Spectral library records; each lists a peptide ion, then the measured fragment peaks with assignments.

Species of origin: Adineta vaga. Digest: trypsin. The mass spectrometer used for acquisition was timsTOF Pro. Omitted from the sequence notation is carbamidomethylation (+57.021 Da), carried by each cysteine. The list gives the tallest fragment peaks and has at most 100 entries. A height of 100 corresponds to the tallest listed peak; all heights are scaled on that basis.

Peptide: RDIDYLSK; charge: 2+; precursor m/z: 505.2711
> 234.145=9 <y2>
> 251.151=8
> 252.146=2
> 272.135=5 <b2>
> 302.161=1
> 320.175=1
> 338.181=3
> 344.148=2 <DID internal>
> 347.227=2 <y3>
> 357.227=2 <a3>
> 364.187=1 <YLS internal>
> 368.195=1 <b3-17>
> 382.206=1
> 385.218=5 <b3>
> 402.248=3
> 411.239=4
> 428.265=9
> 429.263=3
> 439.256=2
> 439.757=4
> 441.200=3
> 448.261=9
> 453.245=3
> 465.217=1
> 466.236=1
> 475.745=2
> 480.257=1
> 483.221=15 <b4-17>
> 487.259=1
> 487.290=5
> 495.798=2
> 496.265=3 <p-18^2>
> 496.764=6 <p-17^2>
> 497.301=2
> 499.267=1
> 500.224=2
> 500.248=99 <b4>
> 510.293=11 <y4>
> 518.262=1
> 541.300=1
> 557.344=1
> 558.337=13
> 576.265=1
> 609.330=1
> 618.291=3
> 619.317=3
> 625.320=1 <y5>
> 635.316=13 <a5>
> 639.346=1
> 645.298=2 <b5-18>
> 646.290=6 <b5-17>
> 647.315=2
> 651.366=2
> 654.401=1
> 662.331=5
> 663.311=100 <b5>
> 671.420=15
> 717.341=1
> 722.404=1
> 724.399=1
> 731.374=6
> 732.388=2
> 735.424=2
> 738.401=3 <y6>
> 740.403=1
> 741.441=3
> 748.359=1
> 748.399=50 <a6>
> 752.430=4
> 758.397=1
> 758.453=58
> 758.488=1
> 759.367=4 <b6-17>
> 768.439=4
> 776.394=49 <b6>
> 794.401=2
> 802.402=1
> 817.427=1
> 818.413=3
> 819.433=4
> 828.397=2
> 833.421=1
> 835.429=11 <y7-18>
> 845.416=9 <b7-18>
> 853.429=1 <y7>
> 863.370=1
> 863.429=19 <b7>
> 880.449=6
> 881.450=12
> 883.440=1
> 895.510=2
> 899.474=2
Certainty: 0.99

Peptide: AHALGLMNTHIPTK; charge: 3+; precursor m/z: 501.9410
> 209.103=22 <b2>
> 248.138=5
> 248.162=7 <y2>
> 276.169=14
> 280.140=27 <b3>
> 290.126=6
> 298.179=9 <y5^2>
> 311.173=12
> 327.202=14 <y3-18>
> 345.214=100 <y3>
> 352.197=7 <THI internal>
> 353.158=15 <NTH internal>
> 355.232=9 <ALGL internal>
> 390.165=6
> 390.203=8
> 393.227=7 <b4>
> 407.208=9
> 450.247=37 <b5>
> 458.296=34 <y4>
> 463.736=6
> 466.243=22 <NTHI internal>
> 467.174=6
> 468.284=14
> 471.248=10 <y8^2>
> 472.591=6
> 474.249=11
> 478.201=7
> 478.266=6
> 478.600=12
> 478.928=11
> 479.757=7
> 488.244=12
> 489.256=8
> 492.295=19
> 494.303=7
> 496.250=7
> 509.768=12
> 515.247=7 <b10-17^2>
> 517.237=6
> 518.303=8
> 520.266=7
> 524.265=7
> 527.795=8 <y9^2>
> 528.301=8 <y9^2 M+1>
> 529.290=6
> 535.333=10 <a6>
> 540.325=5
> 545.295=15
> 547.791=9 <y10-17^2>
> 549.281=5
> 556.315=11
> 556.801=7
> 563.330=60 <b6>
> 566.788=7
> 568.293=6
> 569.293=10
> 585.310=5
> 586.313=7
> 593.310=7
> 595.361=41 <y5>
> 597.283=28
> 612.840=10 <y11^2>
> 621.315=6
> 622.337=7
> 622.796=6
> 626.320=7
> 631.344=7
> 639.316=7
> 648.358=26 <y12^2>
> 654.307=15
> 682.363=5
> 694.362=9 <b7>
> 695.376=10
> 696.404=17 <y6>
> 722.368=5
> 739.397=14
> 748.356=22
> 755.416=6
> 763.397=6
> 767.390=34
> 769.390=9
> 792.431=10 <y7-18>
> 793.423=13 <y7-17>
> 808.409=21 <b8>
> 810.449=35 <y7>
> 821.421=12
> 822.403=6
> 838.424=23
> 864.446=6
> 880.470=7
> 892.451=13 <b9-17>
> 909.460=21 <b9>
> 924.456=11 <y8-17>
> 941.488=19 <y8>
> 942.466=6
> 951.503=10
> 958.492=25
> 1111.578=7
> 1111.603=6 <y10>
> 1112.597=6 <y10 M+1>
Certainty: 0.99

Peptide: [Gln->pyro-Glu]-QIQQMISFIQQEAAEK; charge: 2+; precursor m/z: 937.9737
> 232.113=1 <QM-28 internal>
> 240.099=1
> 257.125=7 <QQ internal>
> 258.138=2
> 260.106=1 <QM internal>
> 276.154=1 <y2>
> 276.167=1
> 295.140=1
> 325.185=2 <a3>
> 328.171=1
> 330.184=1 <ISF-18 internal>
> 347.193=7 <y3>
> 348.190=1 <ISF internal>
> 353.183=38 <b3>
> 356.164=1
> 370.208=16 <IQQ internal>
> 373.190=3 <QMI internal>
> 418.235=8 <y4>
> 419.229=1
> 440.183=1
> 443.204=2
> 453.246=9 <a4>
> 456.231=1
> 464.215=6 <b4-17>
> 481.241=100 <b4>
> 502.235=1
> 519.257=5
> 536.285=4
> 537.287=4
> 547.275=14 <y5>
> 567.260=1
> 570.275=1
> 572.253=2
> 584.287=8 <a5>
> 584.310=1
> 586.284=1
> 589.281=1
> 594.269=2 <b5-18>
> 595.256=9 <b5-17>
> 612.282=91 <b5>
> 622.246=1
> 639.300=1
> 657.267=1
> 657.290=1
> 657.318=2 <y6-18>
> 658.304=7 <y6-17>
> 675.294=2
> 675.331=22 <y6>
> 680.344=2
> 689.850=1
> 697.372=3 <a6>
> 698.854=1
> 707.361=1 <b6-18>
> 708.345=2 <b6-17>
> 717.339=1
> 718.362=1
> 725.366=35 <b6>
> 733.349=1
> 752.878=3 <y13-18^2>
> 753.381=4 <y13-18^2 M+1>
> 761.880=4 <y13^2>
> 770.357=1
> 777.361=1
> 785.383=4 <y7-18>
> 786.367=8 <y7-17>
> 794.386=15 <b7-18>
> 797.373=1
> 803.389=41 <y7>
> 812.400=10 <b7>
> 816.907=3 <y14-18^2>
> 817.410=5 <y14-18^2 M+1>
> 825.910=4 <y14^2>
> 826.422=2
> 875.427=2
> 916.412=1
> 916.473=31 <y8>
> 929.468=2
> 941.453=12 <b8-18>
> 959.469=4 <b8>
> 1046.518=1 <y9-17>
> 1063.543=22 <y9>
> 1072.549=4 <b9>
> 1132.569=2 <y10-18>
> 1133.557=2 <y10-17>
> 1150.572=61 <y10>
> 1263.658=27 <y11>
> 1394.696=6 <y12>
Certainty: 0.99

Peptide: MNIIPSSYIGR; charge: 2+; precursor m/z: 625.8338
> 201.060=1
> 217.137=1
> 219.080=1
> 246.091=16 <b2>
> 249.084=1
> 284.200=3
> 296.246=1
> 299.173=1
> 312.160=2
> 318.143=1
> 324.190=2
> 329.152=1
> 331.182=3 <a3>
> 334.179=2 <YIG internal>
> 347.696=3
> 351.141=2
> 359.175=21 <b3>
> 359.695=2
> 372.178=1
> 374.127=1
> 390.208=2 <y7^2>
> 391.214=2
> 393.184=1
> 402.238=1
> 407.195=2
> 408.738=1
> 417.178=1
> 419.271=3
> 420.230=1
> 427.237=2
> 428.245=2
> 429.740=2
> 444.258=1
> 444.270=1
> 447.232=1
> 447.264=5
> 472.261=2 <b4>
> 515.317=1
> 520.288=3
> 535.306=1
> 548.271=1 <PSSYI internal>
> 549.279=2
> 567.302=1
> 576.338=1
> 580.305=7
> 581.328=1
> 588.366=1
> 594.778=1
> 596.321=2
> 597.337=4
> 601.339=2
> 608.804=1
> 616.312=2
> 616.333=2
> 617.333=8
> 617.824=3
> 633.342=1
> 633.358=2
> 636.338=1
> 642.550=1
> 659.323=2
> 672.338=1
> 677.333=1
> 677.362=3
> 682.350=4 <y6>
> 689.358=1
> 694.362=1
> 694.390=43
> 707.368=1
> 709.353=1
> 710.365=1
> 744.363=1
> 749.388=2
> 761.396=5 <y7-18>
> 762.381=3 <y7-17>
> 763.422=1
> 779.405=100 <y7>
> 781.448=1
> 810.401=5
> 857.454=12
> 861.408=2
> 892.461=1
> 892.491=19 <y8>
> 911.460=2
> 924.484=2
> 939.472=1
> 953.458=1
> 970.547=4
> 971.537=2
> 988.550=2 <y9-17>
> 1005.583=4 <y9>
> 1006.574=1
> 1007.587=2
> 1010.515=9
> 1011.531=2
> 1016.531=1
> 1024.483=1
> 1119.604=2 <y10>
> 1139.523=1
> 1139.566=1
Certainty: 0.99